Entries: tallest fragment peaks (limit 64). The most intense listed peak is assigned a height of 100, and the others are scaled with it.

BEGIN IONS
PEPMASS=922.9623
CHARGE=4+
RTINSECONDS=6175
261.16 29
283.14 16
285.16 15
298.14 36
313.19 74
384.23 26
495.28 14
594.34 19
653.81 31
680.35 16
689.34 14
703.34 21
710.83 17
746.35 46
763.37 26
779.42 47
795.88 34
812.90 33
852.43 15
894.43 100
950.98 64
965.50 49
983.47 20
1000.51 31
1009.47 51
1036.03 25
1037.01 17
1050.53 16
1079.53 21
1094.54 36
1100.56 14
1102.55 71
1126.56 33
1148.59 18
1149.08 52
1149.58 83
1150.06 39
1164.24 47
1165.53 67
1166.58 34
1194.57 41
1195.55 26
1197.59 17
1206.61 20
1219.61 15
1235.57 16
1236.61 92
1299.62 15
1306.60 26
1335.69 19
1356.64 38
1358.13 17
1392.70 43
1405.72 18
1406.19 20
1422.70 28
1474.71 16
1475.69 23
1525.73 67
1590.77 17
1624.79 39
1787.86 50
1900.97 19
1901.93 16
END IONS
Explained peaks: 261.16 -> y_2 | 283.14 -> int(NAP) | 298.14 -> int(PEA) | 313.19 -> b_3 | 384.23 -> b_4 | 495.28 -> int(PIFH) | 594.34 -> int(PIFHV) | 703.34 -> y_12-NH3 2+ | 763.37 -> y_13 2+ | 779.42 -> y_6 | 812.90 -> y_14 2+ | 894.43 -> y_15 2+ | 950.98 -> y_16 2+ | 965.50 -> y_7 | 983.47 -> y_26 3+ | 1000.51 -> y_17 2+ | 1036.03 -> y_18 2+ | 1094.54 -> y_8 | 1100.56 -> y_19 2+ | 1102.55 -> y_29 3+ | 1149.08 -> y_20 2+ | 1149.58 -> y_20 2+ M+1 | 1164.24 -> y_31 3+ | 1197.59 -> y_21-H2O 2+ | 1206.61 -> y_21 2+ | 1219.61 -> y_10-NH3 | 1236.61 -> y_10 | 1299.62 -> y_23 2+ | 1335.69 -> y_11 | 1356.64 -> y_24 2+ | 1392.70 -> b_13 | 1406.19 -> y_25 2+ | 1422.70 -> y_12 | 1474.71 -> y_26 2+ | 1525.73 -> y_13 | 1590.77 -> b_29 2+ | 1624.79 -> y_14 | 1787.86 -> y_15 | 1900.97 -> y_16
Hits:
1. VVNAPIFHVNADDPEAVIYVCSVAAEWRNTFNK | near certain
Elemental formula: C167H250N44O49S
Calculated mass: 3687.8144 Da
Precursor mass error: +1.5 ppm
Backbone bonds with an ion: 24 of 32
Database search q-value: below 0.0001
Source protein: 2-oxoglutarate dehydrogenase-like, mitochondrial (Ogdhl, E9Q7L0)
Residues: 473-505
Taxon: Mus musculus
Order taken from the database: P5-F7, A11-D12, R28-N29, T30-F31, N32-K33

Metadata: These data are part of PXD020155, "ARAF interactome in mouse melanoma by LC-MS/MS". The sample comes from Mus musculus. Sample conditions: strain: NRAS-mutated mouse melanoma cells; material: cultured melanoma cells; medium: HAM F-12 with 10% fetal bovine serum; extract: anti-ARAF immunoprecipitation, on-bead tryptic digest. Proteins were subjected to digestion with trypsin. Tandem mass spectra were obtained on Q Exactive HF-X by means of HCD fragmentation.